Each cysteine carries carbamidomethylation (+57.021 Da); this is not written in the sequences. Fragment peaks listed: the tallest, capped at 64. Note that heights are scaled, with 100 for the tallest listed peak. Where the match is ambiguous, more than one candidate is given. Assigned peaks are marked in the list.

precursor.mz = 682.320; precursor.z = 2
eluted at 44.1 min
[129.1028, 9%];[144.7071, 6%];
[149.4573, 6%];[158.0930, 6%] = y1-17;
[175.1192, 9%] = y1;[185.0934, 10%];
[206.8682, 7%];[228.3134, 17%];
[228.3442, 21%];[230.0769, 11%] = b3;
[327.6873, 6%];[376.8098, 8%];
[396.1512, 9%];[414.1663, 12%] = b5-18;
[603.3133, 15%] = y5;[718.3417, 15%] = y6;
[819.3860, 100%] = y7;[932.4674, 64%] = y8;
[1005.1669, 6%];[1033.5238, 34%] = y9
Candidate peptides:
1. GGDTTLTDEEVAR: 99%
Matched intensity: 72%
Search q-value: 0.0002
Protein: Cytochrome c555 (NCTC10529_01517, A0AAX2J471)
Organism: Kingella kingae
Precursor neutral mass: 1362.625 Da
Residues whose order the peaks leave open: G1-D3, E9-A12

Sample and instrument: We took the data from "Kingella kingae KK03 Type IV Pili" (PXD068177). The analysed material came from Kingella kingae PYKK081. Proteomic identification of proteins in purified type IV pili from wild-type Kingella kingae strain KK03, used to find the minor pilins that make up the pilus. A single pilus preparation was analysed; the rest of the study used genetics, adherence, motility and transformation assays. Pili sheared from plate-grown bacteria, ultracentrifuged and ammonium sulfate precipitated; PreOmics iST in-solution LysC/trypsin digestion; nano UPLC on Orbitrap Exploris 480, data-dependent acquisition; MaxQuant search. Recorded for this sample: strain: KK03; genotype: wild type; material: purified type IV pili; medium: chocolate agar. Digest: trypsin. Spectra were acquired on Orbitrap Exploris 480.